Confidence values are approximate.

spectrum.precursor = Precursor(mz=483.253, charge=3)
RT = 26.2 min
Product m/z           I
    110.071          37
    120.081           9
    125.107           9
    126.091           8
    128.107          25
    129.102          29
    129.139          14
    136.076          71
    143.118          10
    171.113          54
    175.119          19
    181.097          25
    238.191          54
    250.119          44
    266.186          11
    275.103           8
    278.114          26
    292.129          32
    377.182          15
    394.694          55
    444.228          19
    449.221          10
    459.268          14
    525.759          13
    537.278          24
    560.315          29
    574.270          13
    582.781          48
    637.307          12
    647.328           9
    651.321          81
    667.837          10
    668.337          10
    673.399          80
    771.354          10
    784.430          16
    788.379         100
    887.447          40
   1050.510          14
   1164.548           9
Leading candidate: IK(ac)NYVHNNTFR (confidence 0.55) or (ac)-IKNYVHNNTFR (confidence 0.30)
The peaks do not settle the modification site.
Neutral mass: 1446.737 Da
Matched peaks, assuming the first: imm H = 110.071, imm F = 120.081, imm K(ac)-NH3 = 126.091, imm Y = 136.076, imm K(ac) = 143.118, y1 = 175.119, internal NY-CO = 250.119, b2-H2O = 266.186, internal NY = 278.114, internal NYV = 377.182, y6++ = 394.694, y7++ = 444.228, y8++ = 525.759, y4 = 537.278, y9-NH3++ = 574.270, y9++ = 582.781, y5 = 651.321, y10++ = 667.837, y10++ M+1 = 668.337, y6-NH3 = 771.354, y6 = 788.379, y7 = 887.447, y8 = 1050.510, y9 = 1164.548

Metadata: Organism(s): Prevotella intermedia ATCC 25611 = DSM 20706. Experimental condition: strain: ATCC 25611; medium: brain-heart infusion and tryptic soy broth with hemin, vitamin K and cysteine; time: 24 h growth. Proteolysis: trypsin. Instrument | Orbitrap Fusion Lumos.